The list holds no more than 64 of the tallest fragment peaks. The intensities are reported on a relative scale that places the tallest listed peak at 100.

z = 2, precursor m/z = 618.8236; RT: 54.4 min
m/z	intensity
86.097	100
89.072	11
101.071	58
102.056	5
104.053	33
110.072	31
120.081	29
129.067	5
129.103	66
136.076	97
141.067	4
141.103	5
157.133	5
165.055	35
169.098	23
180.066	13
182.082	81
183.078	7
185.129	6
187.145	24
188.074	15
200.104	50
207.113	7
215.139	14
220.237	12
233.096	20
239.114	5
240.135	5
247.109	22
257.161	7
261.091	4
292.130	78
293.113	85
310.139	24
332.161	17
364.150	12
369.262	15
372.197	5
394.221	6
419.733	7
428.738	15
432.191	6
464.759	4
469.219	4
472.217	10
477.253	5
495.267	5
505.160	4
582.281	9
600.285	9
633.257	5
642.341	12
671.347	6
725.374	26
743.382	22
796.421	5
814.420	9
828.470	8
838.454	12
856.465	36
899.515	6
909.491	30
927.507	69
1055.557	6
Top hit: KQHTFTLAQY - 0.99
Chemical formula: C57H85N15O16 | From protein: Molybdenum cofactor sulfurase (MOCOS, Q96EN8) | Position in protein: 346-355 | Taxon: Homo sapiens
Identified fragments: Imm-L/I (86.097) | Imm-Q (101.071) | Imm-H (110.072) | Imm-F (120.081) | Imm-Y (136.076) | int. LA-CO (157.133) | y1+ (182.082) | int. LA (185.129) | int. TL-CO (187.145) | int. AQ (200.104) | int. TL (215.139) | int. HT (239.114) | b2-NH3+ (240.135) | b2+ (257.161) | y2-H2O+ (292.130) | y2-NH3+ (293.113) | y2+ (310.139) | y3-NH3+ (364.150) | b6++ (372.197) | b3+ (394.221) | b7-H2O++ (419.733) | b7++ (428.738) | b4-H2O+ (477.253) | b4+ (495.267) | b5+ (642.341) | b6-H2O+ (725.374) | b6+ (743.382) | a7+ (828.470) | b7-H2O+ (838.454) | b7+ (856.465) | a8+ (899.515) | b8-H2O+ (909.491) | b8+ (927.507) | b9+ (1055.557)

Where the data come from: Origin (species): Homo sapiens. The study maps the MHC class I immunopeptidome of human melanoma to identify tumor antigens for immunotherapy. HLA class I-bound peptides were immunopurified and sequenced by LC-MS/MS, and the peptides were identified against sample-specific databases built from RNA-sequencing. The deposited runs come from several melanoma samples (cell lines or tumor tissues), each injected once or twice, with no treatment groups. Recorded for this sample: extract: MHC class I immunoprecipitated peptides. The workflow contained no protease digestion step. Measured on orbitrap.